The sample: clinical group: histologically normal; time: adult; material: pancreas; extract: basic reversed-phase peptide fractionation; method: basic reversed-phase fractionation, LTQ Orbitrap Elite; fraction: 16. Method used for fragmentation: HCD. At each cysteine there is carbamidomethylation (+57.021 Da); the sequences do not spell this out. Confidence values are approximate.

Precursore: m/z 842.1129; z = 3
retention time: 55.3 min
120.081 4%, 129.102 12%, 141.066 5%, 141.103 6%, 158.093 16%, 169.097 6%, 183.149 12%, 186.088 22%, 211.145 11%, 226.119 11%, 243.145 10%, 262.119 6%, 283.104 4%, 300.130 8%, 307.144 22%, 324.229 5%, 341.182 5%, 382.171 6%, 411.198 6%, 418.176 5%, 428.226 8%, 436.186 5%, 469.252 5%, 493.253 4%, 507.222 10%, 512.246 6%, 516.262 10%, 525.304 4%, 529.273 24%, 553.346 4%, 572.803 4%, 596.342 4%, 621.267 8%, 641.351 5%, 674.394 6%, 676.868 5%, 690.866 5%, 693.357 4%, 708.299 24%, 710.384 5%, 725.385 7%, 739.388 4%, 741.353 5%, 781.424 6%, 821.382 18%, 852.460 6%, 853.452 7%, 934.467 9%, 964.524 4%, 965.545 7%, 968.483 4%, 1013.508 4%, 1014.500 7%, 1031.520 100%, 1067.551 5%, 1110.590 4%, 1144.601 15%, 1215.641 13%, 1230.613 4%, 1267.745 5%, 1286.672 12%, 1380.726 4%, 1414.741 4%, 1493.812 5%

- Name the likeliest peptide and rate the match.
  {"NANKTPDKLQQAALPLLSNAECK": 0.99}

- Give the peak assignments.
  1031.520 y9+
529.273 b5+
708.299 y6+
186.088 b2+
307.144 y2+
821.382 y7+
158.093 a2+
1144.601 y10+
1215.641 y11+
129.102 y1-H2O+
183.149 LP-CO internal
1286.672 y12+
211.145 LP internal
516.262 y9++
507.222 y4+
243.145 NK internal
934.467 y8+
300.130 b3+
621.267 y5+
428.226 b4+
1014.500 y9-NH3+
411.198 y7++
512.246 b5-NH3+
436.186 y3+
418.176 y3-H2O+
690.866 b13++
341.182 PDK internal
741.353 b7+
1493.812 b14+
324.229 LPL internal
710.384 PDKLQQ internal
1110.590 b10+
283.104 b3-NH3+
1013.508 y9-H2O+
1380.726 b13+
964.524 b9-H2O+
525.304 PLLSN internal
596.342 PLLSNA internal
572.803 y10++
1414.741 y13+

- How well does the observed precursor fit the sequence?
  The theoretical m/z is 842.1111, which gives an error of +2.1 ppm.

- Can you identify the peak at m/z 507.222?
  The ion at m/z 507.222 is y4+, corresponding to the last 4 residues (AECK), charge 1+.

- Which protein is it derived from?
  Chymotrypsinogen B2 (CTRB2, Q6GPI1), residues 165 to 187 (not unique: other genes encoding it, 1).